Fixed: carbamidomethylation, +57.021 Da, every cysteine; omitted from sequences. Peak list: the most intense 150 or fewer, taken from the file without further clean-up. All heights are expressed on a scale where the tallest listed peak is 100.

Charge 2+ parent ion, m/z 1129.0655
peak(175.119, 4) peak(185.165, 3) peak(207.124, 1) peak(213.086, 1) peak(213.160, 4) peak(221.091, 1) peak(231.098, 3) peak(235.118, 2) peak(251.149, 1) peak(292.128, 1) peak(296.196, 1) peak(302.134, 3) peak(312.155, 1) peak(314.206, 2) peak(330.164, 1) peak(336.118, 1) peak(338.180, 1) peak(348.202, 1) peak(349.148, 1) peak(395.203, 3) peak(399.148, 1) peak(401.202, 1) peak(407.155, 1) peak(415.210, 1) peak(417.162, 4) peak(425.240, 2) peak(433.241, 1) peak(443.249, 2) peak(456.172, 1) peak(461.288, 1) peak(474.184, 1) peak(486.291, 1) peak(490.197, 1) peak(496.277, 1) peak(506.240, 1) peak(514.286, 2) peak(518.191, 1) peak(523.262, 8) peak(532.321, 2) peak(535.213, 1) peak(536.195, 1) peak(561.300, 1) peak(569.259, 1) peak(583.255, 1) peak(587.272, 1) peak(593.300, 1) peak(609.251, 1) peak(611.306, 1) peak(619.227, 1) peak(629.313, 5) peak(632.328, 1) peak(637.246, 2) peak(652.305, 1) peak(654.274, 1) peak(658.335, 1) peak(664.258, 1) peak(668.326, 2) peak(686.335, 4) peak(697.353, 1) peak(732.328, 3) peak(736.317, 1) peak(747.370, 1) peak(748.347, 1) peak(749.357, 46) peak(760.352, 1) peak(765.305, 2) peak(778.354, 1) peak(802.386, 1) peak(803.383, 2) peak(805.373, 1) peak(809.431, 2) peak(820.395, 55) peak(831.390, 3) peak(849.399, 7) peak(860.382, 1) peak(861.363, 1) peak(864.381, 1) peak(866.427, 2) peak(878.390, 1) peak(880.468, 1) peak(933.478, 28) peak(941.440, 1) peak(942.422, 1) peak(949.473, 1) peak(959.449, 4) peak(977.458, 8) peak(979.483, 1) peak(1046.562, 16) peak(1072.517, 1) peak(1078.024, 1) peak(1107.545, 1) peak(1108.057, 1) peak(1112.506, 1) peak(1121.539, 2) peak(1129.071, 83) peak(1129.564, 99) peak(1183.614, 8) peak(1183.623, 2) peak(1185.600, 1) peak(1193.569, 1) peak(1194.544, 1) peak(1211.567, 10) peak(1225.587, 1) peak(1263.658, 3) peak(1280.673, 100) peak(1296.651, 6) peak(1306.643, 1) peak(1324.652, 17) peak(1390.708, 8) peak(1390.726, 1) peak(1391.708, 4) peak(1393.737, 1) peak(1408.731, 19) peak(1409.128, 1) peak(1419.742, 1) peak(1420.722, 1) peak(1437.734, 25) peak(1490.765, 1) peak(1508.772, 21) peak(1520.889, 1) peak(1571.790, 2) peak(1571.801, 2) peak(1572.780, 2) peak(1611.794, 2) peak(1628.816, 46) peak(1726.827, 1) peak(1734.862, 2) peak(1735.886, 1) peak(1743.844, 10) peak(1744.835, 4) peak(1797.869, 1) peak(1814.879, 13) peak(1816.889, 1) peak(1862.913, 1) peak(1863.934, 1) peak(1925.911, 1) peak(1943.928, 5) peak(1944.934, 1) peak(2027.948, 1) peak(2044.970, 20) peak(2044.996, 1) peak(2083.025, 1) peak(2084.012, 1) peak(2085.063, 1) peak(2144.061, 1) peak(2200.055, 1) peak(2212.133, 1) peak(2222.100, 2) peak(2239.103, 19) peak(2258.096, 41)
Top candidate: LVTEADGYQPHLIAPEQGYR
Confidence: almost certain, 99%
Other possibilities: none
Chemical formula: C101H153N27O32 | Calculated mass: 2256.1175 Da | Error: -0.5 ppm | Matched intensity: 85% | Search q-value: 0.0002 | Residues whose order the peaks leave open: none
Peak assignments: y1 175.12; y2 338.18; y3 395.20; y4 523.26; y5 652.31; y6 749.36; y7 820.40; y8 933.48; y9 1046.56; y10 1183.62; y11 1280.67; y12 1408.73; y13 1571.80; y14 1628.82; y15 1743.84; y16 1814.88; y17 1943.93; y18 2044.97; y19++ 1072.52; b2 213.16; b3 314.21; b4 443.25; b5 514.29; b6 629.31; b7 686.34; b8 849.40; b9 977.46; b11 1211.57; b12 1324.65; b13 1437.73; b14 1508.77; b16 1734.86; b17 1862.91; b19 2083.03; y4-NH3 506.24; y6-NH3 732.33; y7-H2O 802.39; y11-NH3 1263.66; y11-NH3++ 632.33; y12-H2O 1390.73; y14-NH3 1611.79; y15-NH3 1726.83; y16-NH3 1797.87; y17-H2O 1925.91; y18-NH3 2027.95; b3-H2O 296.20; b4-H2O 425.24; b5-H2O 496.28; b6-H2O 611.31; b7-H2O 668.33; b8-H2O 831.39; b9-H2O 959.45; b11-NH3 1194.54; b12-H2O 1306.64; b13-NH3 1420.72; b14-H2O 1490.77; a2 185.17; a5 486.29; a7 658.34; a12 1296.65; p++ 1129.07; internal PH-CO 207.12; internal TE-H2O 213.09; internal GY 221.09; internal TE 231.10; internal PH 235.12; internal HL 251.15; internal YQ 292.13; internal TEA 302.13; internal VTE-H2O 312.16; internal VTE 330.16; internal DGY 336.12; internal PHL 348.20; internal GYQ 349.15; internal VTEA 401.20; internal ADGY 407.16; internal TEAD 417.16; internal PHLI 461.29; internal PHLIA 532.32; p++ isotope 1129.56; y15 isotope 1744.84; y17 isotope 1944.93; b19 isotope 2084.01

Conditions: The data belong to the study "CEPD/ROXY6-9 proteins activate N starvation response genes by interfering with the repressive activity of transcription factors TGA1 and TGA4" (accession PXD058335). Organism of origin: Arabidopsis thaliana. Conditions of this sample: strain: Col-0; material: root; treatment: biotin 150 µM, 1 h; extract: streptavidin pull-down of biotinylated proteins. The peptides result from digestion with trypsin. Instrument = Q Exactive HF. Fragment m/z values are singly charged equivalents where a charge could be assigned, and as recorded otherwise.